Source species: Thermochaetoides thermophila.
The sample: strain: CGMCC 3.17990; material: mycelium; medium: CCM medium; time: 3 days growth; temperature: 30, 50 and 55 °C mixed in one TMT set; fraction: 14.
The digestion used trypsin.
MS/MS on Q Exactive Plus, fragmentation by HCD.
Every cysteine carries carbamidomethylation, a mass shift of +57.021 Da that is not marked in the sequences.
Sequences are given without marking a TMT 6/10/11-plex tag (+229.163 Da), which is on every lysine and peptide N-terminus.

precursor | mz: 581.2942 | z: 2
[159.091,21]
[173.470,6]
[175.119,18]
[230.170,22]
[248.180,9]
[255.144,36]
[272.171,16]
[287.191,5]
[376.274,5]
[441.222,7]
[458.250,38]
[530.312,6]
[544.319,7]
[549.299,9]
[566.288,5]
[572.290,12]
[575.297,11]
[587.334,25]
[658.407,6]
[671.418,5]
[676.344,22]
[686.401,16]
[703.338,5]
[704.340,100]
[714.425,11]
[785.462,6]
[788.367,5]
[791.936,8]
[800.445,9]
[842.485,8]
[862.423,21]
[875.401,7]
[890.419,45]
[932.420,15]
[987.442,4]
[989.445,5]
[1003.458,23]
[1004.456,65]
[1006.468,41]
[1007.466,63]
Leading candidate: GSGSGEWPR
Conf.: confident
Modifications: only the fixed ones
Error: -3.3 ppm
Intensity explained: 52%
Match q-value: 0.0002
Protein: GYF domain-containing protein (CTHT_0064880, G0SG34)
Protein positions: 30-38
Protein's organism: Chaetomium thermophilum
Residues whose order the peaks leave open: G3-G5
Labelled peaks: 159.09 imm. W | 175.12 y(1) | 230.17 cleaved tag | 255.14 y(2)-NH3 | 272.17 y(2) | 287.19 b(1) | 441.22 y(3)-NH3 | 458.25 y(3) | 572.29 prec-H2O++ | 575.30 b(5) | 676.34 a(6) | 704.34 b(6) | 788.37 y(7) | 862.42 a(7) | 875.40 y(8) | 890.42 b(7)